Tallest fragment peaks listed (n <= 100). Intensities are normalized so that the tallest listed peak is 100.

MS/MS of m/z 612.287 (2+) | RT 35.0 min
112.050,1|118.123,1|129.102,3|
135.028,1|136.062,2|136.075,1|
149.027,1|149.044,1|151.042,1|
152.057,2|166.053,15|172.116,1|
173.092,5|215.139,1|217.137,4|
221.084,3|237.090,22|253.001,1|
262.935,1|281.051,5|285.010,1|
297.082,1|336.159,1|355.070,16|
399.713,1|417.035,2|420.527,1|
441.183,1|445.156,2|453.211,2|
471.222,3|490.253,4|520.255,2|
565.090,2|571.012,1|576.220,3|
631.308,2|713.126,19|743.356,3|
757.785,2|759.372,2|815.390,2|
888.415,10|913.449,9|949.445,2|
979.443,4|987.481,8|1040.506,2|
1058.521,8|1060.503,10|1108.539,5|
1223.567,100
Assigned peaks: 166.053 = y(1), 237.090 = y(2), 336.159 = y(3), 979.443 = y(8), 631.308 = b(5), 759.372 = b(6), 888.415 = b(7), 987.481 = b(8), 1058.521 = b(9), 173.092 = y(2)-CH4SO, 1040.506 = b(9)-H2O, 217.137 = a(2), 1223.567 = prec
Ranked matches: {"MLKEEQEVAM[+15.9949]": "near certain, 99%"}
Modified residues: oxidation on M10 | Molecular formula: C50H86N12O19S2 | Matched intensity: 60% | Bond coverage: 6 of 9 | Observed mass: 1222.559 Da | Order not fixed by the main ion series: M1-L2, K3-E5

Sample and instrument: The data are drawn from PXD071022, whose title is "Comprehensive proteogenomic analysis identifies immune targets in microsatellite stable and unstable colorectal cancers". The sample derives from Homo sapiens. Conditions of this sample: material: primary tumor tissue (rectum); clinical group: rectum adenocarcinoma; extract: HLA class I peptides (W6/32 immunoprecipitation). Protease treatment was omitted before the peptides were measured. What were the spectra measured on? Orbitrap Ascend.